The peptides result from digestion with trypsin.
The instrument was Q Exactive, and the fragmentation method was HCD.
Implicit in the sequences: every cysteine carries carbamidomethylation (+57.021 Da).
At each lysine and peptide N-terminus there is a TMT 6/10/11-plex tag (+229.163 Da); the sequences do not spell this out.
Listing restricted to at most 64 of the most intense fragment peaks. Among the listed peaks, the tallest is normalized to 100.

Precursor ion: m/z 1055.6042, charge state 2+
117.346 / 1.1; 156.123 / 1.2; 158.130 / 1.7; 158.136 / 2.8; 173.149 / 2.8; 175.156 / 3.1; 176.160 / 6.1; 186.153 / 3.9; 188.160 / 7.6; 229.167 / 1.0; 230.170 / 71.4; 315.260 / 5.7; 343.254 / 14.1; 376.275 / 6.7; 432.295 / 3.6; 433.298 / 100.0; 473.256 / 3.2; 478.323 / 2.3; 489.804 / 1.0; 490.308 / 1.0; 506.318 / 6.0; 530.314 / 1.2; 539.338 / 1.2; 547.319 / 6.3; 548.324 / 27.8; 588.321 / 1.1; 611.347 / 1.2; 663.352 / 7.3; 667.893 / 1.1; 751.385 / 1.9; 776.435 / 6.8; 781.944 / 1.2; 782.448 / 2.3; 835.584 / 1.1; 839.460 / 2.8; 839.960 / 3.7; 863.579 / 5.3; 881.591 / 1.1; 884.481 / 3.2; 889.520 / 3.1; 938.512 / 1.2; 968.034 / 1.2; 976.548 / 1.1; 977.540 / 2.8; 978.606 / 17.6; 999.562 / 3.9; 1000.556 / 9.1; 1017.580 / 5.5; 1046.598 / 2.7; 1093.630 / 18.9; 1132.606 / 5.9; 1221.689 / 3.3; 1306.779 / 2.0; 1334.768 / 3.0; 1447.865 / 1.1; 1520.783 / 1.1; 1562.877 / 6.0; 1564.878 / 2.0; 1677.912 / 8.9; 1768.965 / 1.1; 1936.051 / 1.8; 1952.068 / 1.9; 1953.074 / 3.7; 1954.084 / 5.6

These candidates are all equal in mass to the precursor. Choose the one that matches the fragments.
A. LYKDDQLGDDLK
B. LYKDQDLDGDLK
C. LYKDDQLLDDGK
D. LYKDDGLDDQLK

Answer: C, LYKDDQLLDDGK.

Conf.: 0.99
Annotation: {"cleaved tag": 230.170, "a(1)": 315.260, "b(1)": 343.254, "y(1)": 376.275, "y(2)": 433.298, "a(2)": 478.323, "b(2)": 506.318, "y(3)-H2O": 530.314, "y(3)": 548.324, "int. KDD": 588.321, "b(6)++": 611.347, "y(4)": 663.352, "b(7)++": 667.893, "int. YKDD": 751.385, "y(5)": 776.435, "b(9)++": 781.944, "a(3)": 835.584, "b(10)++": 839.460, "b(10)++ M+1": 839.960, "b(3)": 863.579, "y(11)++": 884.481, "y(6)": 889.520, "b(4)": 978.606, "y(7)-H2O": 999.562, "y(7)-NH3": 1000.556, "y(7)": 1017.580, "precursor-H2O++": 1046.598, "b(5)": 1093.630, "y(8)": 1132.606, "b(6)": 1221.689, "a(7)": 1306.779, "b(7)": 1334.768, "b(8)": 1447.865, "b(9)": 1562.877, "b(10)": 1677.912}